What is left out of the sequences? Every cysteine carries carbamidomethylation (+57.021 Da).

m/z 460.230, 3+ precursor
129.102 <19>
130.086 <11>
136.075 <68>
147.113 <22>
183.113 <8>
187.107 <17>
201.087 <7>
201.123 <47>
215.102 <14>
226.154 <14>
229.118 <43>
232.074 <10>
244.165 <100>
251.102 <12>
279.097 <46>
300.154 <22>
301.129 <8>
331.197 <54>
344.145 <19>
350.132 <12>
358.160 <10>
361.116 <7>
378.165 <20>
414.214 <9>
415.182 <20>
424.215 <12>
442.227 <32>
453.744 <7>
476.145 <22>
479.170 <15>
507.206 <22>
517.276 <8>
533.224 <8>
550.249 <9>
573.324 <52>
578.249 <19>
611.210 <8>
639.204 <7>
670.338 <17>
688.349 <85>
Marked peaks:
y1-H2O 129.102
y1-NH3 130.086
imm(Y) 136.075
y1 147.113
int DV-CO 187.107
int EA 201.087
int VE-CO 201.123
int DV 215.102
y2-H2O 226.154
int VE 229.118
y2 244.165
a2 251.102
b2 279.097
int VEA 300.154
y3 331.197
int DVE 344.145
int DLE 358.160
b3 378.165
int DVEA 415.182
y4-H2O 442.227
b4 507.206
a5 550.249
y5 573.324
b5 578.249
y6-H2O 670.338
y6 688.349
Peptide call: YDVEALDLESPK - very strong
Modified residues: none | Bond coverage: 9 of 11 | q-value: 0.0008 | Precursor neutral mass: 1377.668 Da | Peptide ends: one end was not made by the enzyme | Residues whose order the peaks leave open: Y1-D2, L8-E9

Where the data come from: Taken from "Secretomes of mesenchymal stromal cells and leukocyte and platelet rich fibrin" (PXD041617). The sample analysed here came from Homo sapiens. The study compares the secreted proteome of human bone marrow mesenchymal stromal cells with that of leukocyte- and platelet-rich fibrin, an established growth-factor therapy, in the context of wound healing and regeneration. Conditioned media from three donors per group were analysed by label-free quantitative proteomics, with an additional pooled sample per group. Sample details: material: L-PRF conditioned medium; extract: conditioned medium, 3 kDa ultrafiltration. Cleaved with trypsin. Spectra were acquired by HCD fragmentation; the instrument was LTQ Orbitrap Elite.